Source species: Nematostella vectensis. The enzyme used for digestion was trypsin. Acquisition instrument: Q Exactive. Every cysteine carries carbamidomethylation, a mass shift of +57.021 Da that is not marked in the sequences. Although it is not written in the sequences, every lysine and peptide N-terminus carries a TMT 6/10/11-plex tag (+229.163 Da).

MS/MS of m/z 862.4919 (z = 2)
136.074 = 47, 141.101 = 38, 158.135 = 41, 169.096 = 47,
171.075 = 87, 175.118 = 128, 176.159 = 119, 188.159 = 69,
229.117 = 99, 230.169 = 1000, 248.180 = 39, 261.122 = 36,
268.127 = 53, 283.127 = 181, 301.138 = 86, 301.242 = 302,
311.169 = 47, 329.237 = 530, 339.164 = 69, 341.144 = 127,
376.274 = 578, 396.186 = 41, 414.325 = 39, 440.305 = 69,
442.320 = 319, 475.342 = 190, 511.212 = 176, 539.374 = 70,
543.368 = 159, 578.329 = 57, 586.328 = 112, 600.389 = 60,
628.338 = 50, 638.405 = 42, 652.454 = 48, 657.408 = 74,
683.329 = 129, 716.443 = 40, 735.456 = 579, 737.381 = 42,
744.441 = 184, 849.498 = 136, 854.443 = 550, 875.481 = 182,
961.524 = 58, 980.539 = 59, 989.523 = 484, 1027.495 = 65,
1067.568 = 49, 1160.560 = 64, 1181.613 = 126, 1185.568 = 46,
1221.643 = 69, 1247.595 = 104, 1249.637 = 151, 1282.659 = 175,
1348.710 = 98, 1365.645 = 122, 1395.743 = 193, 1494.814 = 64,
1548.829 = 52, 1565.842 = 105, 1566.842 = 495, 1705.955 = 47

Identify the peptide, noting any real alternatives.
{"VLTGGSMNPYVK": 0.99}

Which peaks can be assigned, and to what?
136.074 Y immonium, 230.169 intact tag, 261.122 int(PY), 301.242 a1, 329.237 b1, 376.274 y1, 414.325 a2, 442.320 b2, 475.342 y2, 543.368 b3, 600.389 b4, 638.405 y3, 657.408 b5, 716.443 a6, 735.456 y4, 744.441 b6, 849.498 y5, 875.481 b7, 961.524 a8, 980.539 y6, 989.523 b8, 1067.568 y7, 1181.613 y9, 1221.643 a10, 1249.637 b10, 1282.659 y10, 1348.710 b11, 1395.743 y11

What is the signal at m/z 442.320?
m/z 442.320 is assigned as b2, that is, the first 2 residues (VL), charge 1+.

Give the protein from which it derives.
alanine transaminase (NEMVEDRAFT_v1g236165, A7T0S1), residues 19 to 30.

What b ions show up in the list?
b1, b2, b3, b4, b5, b6, b7, b8, b10 and b11.